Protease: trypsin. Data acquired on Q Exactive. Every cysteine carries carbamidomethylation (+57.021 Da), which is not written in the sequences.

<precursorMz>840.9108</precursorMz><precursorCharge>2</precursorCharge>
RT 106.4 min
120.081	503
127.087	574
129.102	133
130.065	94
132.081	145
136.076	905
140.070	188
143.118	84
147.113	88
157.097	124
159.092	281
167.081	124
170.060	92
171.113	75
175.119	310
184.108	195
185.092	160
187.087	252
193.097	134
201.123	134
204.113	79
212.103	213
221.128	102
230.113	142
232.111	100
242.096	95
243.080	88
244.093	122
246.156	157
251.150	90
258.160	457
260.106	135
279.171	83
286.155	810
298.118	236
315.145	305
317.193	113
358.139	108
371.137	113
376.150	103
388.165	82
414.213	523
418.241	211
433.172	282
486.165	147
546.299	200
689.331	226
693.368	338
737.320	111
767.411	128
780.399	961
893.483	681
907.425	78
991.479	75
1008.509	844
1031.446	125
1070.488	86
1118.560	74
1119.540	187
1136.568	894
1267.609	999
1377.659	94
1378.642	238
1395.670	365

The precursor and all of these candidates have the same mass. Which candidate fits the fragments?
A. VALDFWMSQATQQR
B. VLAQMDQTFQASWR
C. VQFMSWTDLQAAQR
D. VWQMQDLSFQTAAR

The answer is D.

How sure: 0.99
Annotation:
120.08 imm F
159.09 imm W
175.12 y1
201.12 LS internal
212.10 QT-H2O internal
230.11 QT internal
232.11 QM-CO internal
244.09 QD internal
246.16 y2
258.16 a2
260.11 QM internal
286.16 b2
315.15 WQ internal
317.19 y3
388.17 QMQ internal
414.21 b3
418.24 y4
546.30 y5
689.33 y12-H2O²⁺
693.37 y6
780.40 y7
893.48 y8
991.48 y9-NH3
1008.51 y9
1118.56 y10-H2O
1119.54 y10-NH3
1136.57 y10
1267.61 y11
1377.66 y12-H2O
1378.64 y12-NH3
1395.67 y12